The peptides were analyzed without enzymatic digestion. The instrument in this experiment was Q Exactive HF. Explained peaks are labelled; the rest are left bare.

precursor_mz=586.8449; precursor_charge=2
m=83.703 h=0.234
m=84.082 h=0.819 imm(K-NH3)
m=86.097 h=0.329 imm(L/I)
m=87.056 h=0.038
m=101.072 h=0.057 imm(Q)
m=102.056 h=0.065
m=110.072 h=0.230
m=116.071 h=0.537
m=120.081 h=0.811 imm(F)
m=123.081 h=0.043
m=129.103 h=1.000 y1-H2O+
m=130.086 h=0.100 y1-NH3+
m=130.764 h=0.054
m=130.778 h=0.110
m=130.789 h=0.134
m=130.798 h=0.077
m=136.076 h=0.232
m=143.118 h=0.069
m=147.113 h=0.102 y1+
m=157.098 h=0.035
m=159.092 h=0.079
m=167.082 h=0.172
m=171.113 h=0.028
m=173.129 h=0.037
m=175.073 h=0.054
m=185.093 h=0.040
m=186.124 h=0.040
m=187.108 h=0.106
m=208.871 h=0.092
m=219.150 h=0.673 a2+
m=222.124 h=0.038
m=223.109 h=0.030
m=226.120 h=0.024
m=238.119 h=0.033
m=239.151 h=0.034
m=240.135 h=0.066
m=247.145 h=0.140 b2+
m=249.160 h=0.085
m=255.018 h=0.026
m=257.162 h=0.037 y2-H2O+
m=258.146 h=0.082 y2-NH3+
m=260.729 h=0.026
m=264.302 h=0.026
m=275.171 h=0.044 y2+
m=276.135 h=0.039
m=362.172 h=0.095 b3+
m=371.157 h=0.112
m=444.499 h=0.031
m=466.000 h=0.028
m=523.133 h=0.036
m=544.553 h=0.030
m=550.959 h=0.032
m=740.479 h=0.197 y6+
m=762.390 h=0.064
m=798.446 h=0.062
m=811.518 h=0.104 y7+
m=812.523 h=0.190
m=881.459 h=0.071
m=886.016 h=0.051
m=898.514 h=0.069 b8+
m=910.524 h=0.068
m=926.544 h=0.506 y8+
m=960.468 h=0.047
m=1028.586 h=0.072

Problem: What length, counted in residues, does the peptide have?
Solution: Number of residues: 10.

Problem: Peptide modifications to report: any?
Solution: None.

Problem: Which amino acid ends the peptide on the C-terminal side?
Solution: Lysine, written K.

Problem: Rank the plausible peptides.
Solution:
  FVDAPRLVQK (prob. 0.99)